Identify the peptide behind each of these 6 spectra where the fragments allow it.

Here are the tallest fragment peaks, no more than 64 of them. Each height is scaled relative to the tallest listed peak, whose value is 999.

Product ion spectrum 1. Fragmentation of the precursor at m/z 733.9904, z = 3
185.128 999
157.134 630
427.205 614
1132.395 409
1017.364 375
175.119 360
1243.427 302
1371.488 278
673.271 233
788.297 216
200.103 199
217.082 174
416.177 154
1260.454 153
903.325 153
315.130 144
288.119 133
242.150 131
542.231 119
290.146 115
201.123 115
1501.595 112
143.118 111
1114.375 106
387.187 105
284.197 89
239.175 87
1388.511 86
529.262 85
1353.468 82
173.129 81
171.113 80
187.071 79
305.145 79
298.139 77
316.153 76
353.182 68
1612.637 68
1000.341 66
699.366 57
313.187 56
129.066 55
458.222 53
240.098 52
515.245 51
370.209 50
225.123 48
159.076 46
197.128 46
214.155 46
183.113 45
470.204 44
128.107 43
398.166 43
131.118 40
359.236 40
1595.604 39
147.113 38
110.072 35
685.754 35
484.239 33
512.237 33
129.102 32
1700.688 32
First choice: IAVTDAQLQQN[Deamidated]NDDMDHDR (confidence 98%)
Molecular formula: C87H138N28O37S
Backbone bonds with an ion: 15 of 18
From protein: E1 ubiquitin-activating enzyme (LOC118269427, A0A2H1X2R9)
Residues: 795-813
Fragment ions: 175.119: y1, 290.146: y2, 427.205: y3, 542.231: y4, 673.271: y5, 788.297: y6, 903.325: y7, 1017.364: y8, 1132.395: y9, 1260.454: y10, 1388.511: y11, 1501.595: y12, 1700.688: y14, 185.128: b2, 284.197: b3, 699.366: b7, 1000.341: y8-17, 1114.375: y9-18, 1243.427: y10-17, 1371.488: y11-17, 685.754: y11-18(2+), 1612.637: y13-17, 157.134: a2, 143.118: AV-28 internal, 159.076: DA-28 internal, 171.113: AV internal, 173.129: VT-28 internal, 183.113: VT-18 internal, 187.071: DA internal, 200.103: AQ internal, 201.123: VT internal, 214.155: QL-28 internal, 217.082: TD internal, 242.150: QL internal, 288.119: TDA internal, 313.187: AQL internal, 315.130: DAQ internal, 370.209: QLQ internal, 387.187: AVTD internal, 416.177: TDAQ internal, 110.072: H immonium

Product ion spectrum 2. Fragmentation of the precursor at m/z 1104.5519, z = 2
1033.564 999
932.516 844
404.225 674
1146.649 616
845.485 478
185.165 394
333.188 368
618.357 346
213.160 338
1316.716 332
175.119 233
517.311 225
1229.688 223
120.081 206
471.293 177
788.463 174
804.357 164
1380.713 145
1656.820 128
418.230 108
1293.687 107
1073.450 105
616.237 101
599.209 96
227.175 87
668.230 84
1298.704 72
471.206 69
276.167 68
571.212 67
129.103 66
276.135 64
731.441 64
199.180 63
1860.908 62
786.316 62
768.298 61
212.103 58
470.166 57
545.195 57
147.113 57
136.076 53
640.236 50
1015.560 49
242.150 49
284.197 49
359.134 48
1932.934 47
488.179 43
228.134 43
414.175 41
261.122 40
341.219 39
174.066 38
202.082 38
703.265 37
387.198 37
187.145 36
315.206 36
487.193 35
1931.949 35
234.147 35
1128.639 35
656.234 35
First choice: IVAGFD[Dehydrated]NESM[Oxidation]LTSGGLTIAGTR (confidence 75%); or IVAGFDNE[Dehydrated]SM[Oxidation]LTSGGLTIAGTR (confidence 10%)
From protein: Profilin (LOC118273211, I7G0X7)
Residues: 46-67
Fragment ions, taking the likeliest candidate: 175.119: y1, 276.167: y2, 333.188: y3, 404.225: y4, 517.311: y5, 618.357: y6, 731.441: y7, 788.463: y8, 845.485: y9, 932.516: y10, 1033.564: y11, 1146.649: y12, 1293.687: y13, 1380.713: y14, 213.160: b2, 284.197: b3, 341.219: b4, 1932.934: b20, 387.198: y4-17, 1015.560: y11-18, 1128.639: y12-18, 1229.688: y13-64, 1316.716: y14-64, 1656.820: y17-64, 1860.908: y19-64, 1931.949: y20-64, 185.165: a2, 202.082: SGG internal, 228.134: VAG internal, 242.150: IAG internal, 276.135: AGF internal, 359.134: FD[Dehydrated]N internal, 488.179: FD[Dehydrated]NE internal, 120.081: F immonium

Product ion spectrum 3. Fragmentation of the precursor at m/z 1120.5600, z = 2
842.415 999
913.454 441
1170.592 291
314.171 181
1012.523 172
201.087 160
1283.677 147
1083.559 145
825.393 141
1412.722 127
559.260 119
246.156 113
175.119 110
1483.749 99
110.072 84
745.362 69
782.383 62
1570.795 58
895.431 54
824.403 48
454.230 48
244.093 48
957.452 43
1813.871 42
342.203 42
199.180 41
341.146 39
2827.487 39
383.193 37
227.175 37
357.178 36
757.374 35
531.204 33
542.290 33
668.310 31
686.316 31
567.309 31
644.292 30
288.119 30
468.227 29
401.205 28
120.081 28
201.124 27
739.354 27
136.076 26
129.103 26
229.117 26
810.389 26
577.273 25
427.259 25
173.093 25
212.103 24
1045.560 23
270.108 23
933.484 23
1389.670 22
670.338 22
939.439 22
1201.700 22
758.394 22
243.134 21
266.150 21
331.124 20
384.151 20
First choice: AELLDQSAELSAVAPPAW[Oxidation]EAR (confidence 75%)
Fragment ions: 175.119: y1, 246.156: y2, 577.273: y4, 745.362: y6, 842.415: y7, 913.454: y8, 1012.523: y9, 1083.559: y10, 1170.592: y11, 1283.677: y12, 1412.722: y13, 1483.749: y14, 1570.795: y15, 1813.871: y17, 201.087: b2, 314.171: b3, 427.259: b4, 670.338: b6, 757.374: b7, 957.452: b9, 559.260: y4-18, 824.403: y7-18, 825.393: y7-17, 939.439: b9-18, 173.093: a2, 199.180: LL-28 internal, 201.124: LS internal, 227.175: LL internal, 229.117: LD internal, 243.134: EL internal, 244.093: DQ internal, 266.150: APP internal, 270.108: SAE-18 internal, 288.119: SAE internal, 331.124: DQS internal, 342.203: LLD internal, 357.178: LDQ internal, 401.205: SAEL internal, 468.227: PPAW[Oxidation] internal

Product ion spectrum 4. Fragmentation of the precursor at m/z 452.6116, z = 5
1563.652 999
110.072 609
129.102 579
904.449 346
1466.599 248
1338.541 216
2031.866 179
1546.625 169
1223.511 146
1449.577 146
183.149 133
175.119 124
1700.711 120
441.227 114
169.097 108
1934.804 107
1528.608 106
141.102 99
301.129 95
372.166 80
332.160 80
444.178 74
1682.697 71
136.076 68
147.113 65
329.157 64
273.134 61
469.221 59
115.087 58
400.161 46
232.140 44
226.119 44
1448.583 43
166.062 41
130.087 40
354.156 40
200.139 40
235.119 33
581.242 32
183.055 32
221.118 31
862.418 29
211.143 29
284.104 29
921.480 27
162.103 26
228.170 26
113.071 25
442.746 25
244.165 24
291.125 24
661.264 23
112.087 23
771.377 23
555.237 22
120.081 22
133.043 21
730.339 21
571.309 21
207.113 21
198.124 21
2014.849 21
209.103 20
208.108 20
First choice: KVPAYHPQDNNREEHDN[Ammonia-loss]GR (confidence 75%)
Fragment ions: 175.119: y1, 232.140: y2, 329.157: y3, 581.242: y5, 291.125: y5(2+), 555.237: y9(2+), 1223.511: y10, 1338.541: y11, 1466.599: y12, 1563.652: y13, 1700.711: y14, 1934.804: y16, 2031.866: y17, 228.170: b2, 661.264: y11-17(2+), 1448.583: y12-18, 1449.577: y12-17, 1546.625: y13-17, 1682.697: y14-18, 2014.849: y17-17, 211.143: b2-17, 141.102: PA-28 internal, 169.097: PA internal, 198.124: PQ-28 internal, 226.119: PQ internal, 235.119: HP internal, 273.134: YH-28 internal, 301.129: YH internal, 332.160: PAY internal, 372.166: AYH internal, 469.221: PAYH internal, 110.072: H immonium, 112.087: R-17 immonium, 136.076: Y immonium

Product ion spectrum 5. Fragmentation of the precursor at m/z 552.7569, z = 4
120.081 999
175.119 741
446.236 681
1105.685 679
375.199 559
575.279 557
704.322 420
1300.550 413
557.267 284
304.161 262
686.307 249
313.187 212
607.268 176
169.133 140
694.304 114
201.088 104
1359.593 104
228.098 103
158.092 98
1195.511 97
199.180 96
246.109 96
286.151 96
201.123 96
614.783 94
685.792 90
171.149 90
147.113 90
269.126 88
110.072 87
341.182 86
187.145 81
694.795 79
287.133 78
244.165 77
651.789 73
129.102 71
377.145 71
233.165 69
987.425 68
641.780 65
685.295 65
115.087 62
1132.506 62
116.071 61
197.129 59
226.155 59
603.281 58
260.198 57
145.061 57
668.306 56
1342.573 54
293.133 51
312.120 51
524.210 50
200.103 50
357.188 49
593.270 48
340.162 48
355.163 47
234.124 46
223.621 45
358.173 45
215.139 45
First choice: unidentified

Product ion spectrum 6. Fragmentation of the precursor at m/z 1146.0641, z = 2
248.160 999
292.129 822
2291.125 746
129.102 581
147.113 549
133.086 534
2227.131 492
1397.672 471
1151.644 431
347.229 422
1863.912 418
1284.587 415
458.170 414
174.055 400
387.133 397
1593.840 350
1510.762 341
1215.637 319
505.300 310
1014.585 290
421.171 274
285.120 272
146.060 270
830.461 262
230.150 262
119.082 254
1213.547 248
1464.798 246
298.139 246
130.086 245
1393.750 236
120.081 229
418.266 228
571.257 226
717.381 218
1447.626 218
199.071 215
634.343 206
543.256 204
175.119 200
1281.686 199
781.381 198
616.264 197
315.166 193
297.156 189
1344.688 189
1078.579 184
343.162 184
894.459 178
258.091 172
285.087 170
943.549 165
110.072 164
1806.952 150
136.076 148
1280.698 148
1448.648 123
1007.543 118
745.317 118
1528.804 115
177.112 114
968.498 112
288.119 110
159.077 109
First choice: TW[Trp->Kynurenin]EGGVEALEHALLM[Oxidation]ESAVTK (confidence 90%)
Molecular formula: C99H159N25O35S
Backbone bonds with an ion: 15 of 20
Fragment ions: 147.113: y1, 248.160: y2, 347.229: y3, 418.266: y4, 505.300: y5, 634.343: y6, 781.381: y7, 894.459: y8, 1007.543: y9, 1078.579: y10, 1215.637: y11, 1344.688: y12, 1528.804: y14, 292.129: b2, 421.171: b3, 1213.547: b11, 1284.587: b12, 1397.672: b13, 1510.762: b14, 129.102: y1-18, 130.086: y1-17, 230.150: y2-18, 717.381: y7-64, 830.461: y8-64, 943.549: y9-64, 1014.585: y10-64, 1151.644: y11-64, 1464.798: y14-64, 1593.840: y15-64, 1806.952: y18-64, 745.317: b7-18, 2291.125: parent, 159.077: SA internal, 288.119: ESA internal, 343.162: EGGV internal, 110.072: H immonium

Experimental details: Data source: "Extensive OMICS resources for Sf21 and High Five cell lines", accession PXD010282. Species listed for the study: Spodoptera frugiperda and Trichoplusia ni. Protease for the digest: trypsin. Fragments with a clear isotope pattern were recalculated as singly charged ions.